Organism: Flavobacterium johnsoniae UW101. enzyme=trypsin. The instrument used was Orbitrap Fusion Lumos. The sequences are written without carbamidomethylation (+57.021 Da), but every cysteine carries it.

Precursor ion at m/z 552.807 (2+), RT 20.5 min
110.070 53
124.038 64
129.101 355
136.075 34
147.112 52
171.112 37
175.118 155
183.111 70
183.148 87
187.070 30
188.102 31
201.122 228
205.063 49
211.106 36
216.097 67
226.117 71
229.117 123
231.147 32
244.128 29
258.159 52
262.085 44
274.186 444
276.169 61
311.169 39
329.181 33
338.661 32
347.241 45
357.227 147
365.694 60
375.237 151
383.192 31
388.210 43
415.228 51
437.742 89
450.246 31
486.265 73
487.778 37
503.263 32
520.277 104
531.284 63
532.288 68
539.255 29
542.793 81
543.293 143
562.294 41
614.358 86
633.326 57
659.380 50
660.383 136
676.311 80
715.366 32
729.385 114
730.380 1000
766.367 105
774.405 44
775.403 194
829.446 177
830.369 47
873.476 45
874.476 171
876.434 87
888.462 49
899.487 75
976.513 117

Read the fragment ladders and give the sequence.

The precursor has m/z 552.807 and charge 2+, which gives a neutral mass of 1103.599 Da.

y fragments, read from the C-terminus, starting with one water and one proton (19.018):
y1 175.118: +156.100 = R
y? 562.294: +387.176 = residues left unassigned
y? 633.326: +71.032 = A
y? 730.380: +97.054 = P
y? 976.513: +246.133 = a gap that may be F + V (this step gives no order)
Between the last y ion and the whole peptide (MH+): 128.09 = K

b fragments, read from the N-terminus, starting with one proton (1.007):
b2 276.169: +275.162 = a gap that may be F + K (this step gives no order)
b3 375.237: +99.068 = V
b? 829.446: +454.209 = residues left unassigned
Gap between the last b ion and the whole peptide (MH+, less water): 257.15 = a gap that may be E + K, or R + T (this step gives no order)

Across the two ladders, b 276.169 to the complement of y 976.513: 147.07 = F
Across the two ladders, b 829.446 to the complement of y 562.294: 286.13 = residues left unassigned
Across the two ladders, b 829.446 to the complement of y 175.118: 101.05 = T

Reading, N- to C-terminus: KFVPA[gap 286.13]TR (unresolved stretches are given as masses).

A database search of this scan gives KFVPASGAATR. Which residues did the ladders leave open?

Gap 286.13 -> SGAA (286.128)
The peptide's calculated mass is 1103.609 Da.

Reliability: 99%
What each peak is:
- 730.380: y8+
- 829.446: b9+
- 175.118: y1+
- 375.237: b3+
- 357.227: b3-H2O+
- 976.513: y10+
- 226.117: AAT-H2O internal
- 216.097: ASG internal
- 276.169: b2+
- 365.694: y8++
- 633.326: y7+
- 258.159: b2-H2O+
- 415.228: b9++
- 347.241: a3+
- 562.294: y6+
- 244.128: AAT internal